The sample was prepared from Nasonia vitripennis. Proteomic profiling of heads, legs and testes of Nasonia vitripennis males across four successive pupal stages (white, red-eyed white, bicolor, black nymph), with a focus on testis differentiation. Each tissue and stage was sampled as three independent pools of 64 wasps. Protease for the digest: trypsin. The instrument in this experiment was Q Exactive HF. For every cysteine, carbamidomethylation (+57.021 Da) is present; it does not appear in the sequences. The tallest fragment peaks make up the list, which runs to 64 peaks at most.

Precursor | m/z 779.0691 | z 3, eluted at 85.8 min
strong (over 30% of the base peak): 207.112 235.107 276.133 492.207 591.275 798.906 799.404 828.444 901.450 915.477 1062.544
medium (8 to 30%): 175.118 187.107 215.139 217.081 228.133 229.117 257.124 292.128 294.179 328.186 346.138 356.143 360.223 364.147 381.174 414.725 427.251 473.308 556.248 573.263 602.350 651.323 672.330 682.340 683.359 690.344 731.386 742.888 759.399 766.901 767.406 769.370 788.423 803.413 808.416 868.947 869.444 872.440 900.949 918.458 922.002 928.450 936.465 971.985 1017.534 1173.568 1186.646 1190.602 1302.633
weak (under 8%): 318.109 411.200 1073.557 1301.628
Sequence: DTFQVVLDVQQFSPEEINVK 0.99
Precursor error: +4.8 ppm
Backbone bonds with an ion: 14 of 19
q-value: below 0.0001
Taxon: Nasonia vitripennis
Observed mass: 2334.185 Da
Order taken from the database: D1-T2, L7-D8, V9-Q10, N18-K20
Peaks accounted for:
360.223	y3
473.308	y4
602.350	y5
731.386	y6
828.444	y7
414.725	y7^2
915.477	y8
1062.544	y9
1190.602	y10
217.081	b2
364.147	b3
492.207	b4
591.275	b5
690.344	b6
918.458	b8
1173.568	y10-17
1301.628	y11-17
651.323	y11-17^2
346.138	b3-18
573.263	b5-18
672.330	b6-18
207.112	internal FS-28
228.133	internal QV
229.117	internal LD
235.107	internal FS
257.124	internal QQ
276.133	internal FQ
328.186	internal VLD
356.143	internal PEE
427.251	internal VVLD
682.340	internal PEEINV
1302.633	y11-17 M+1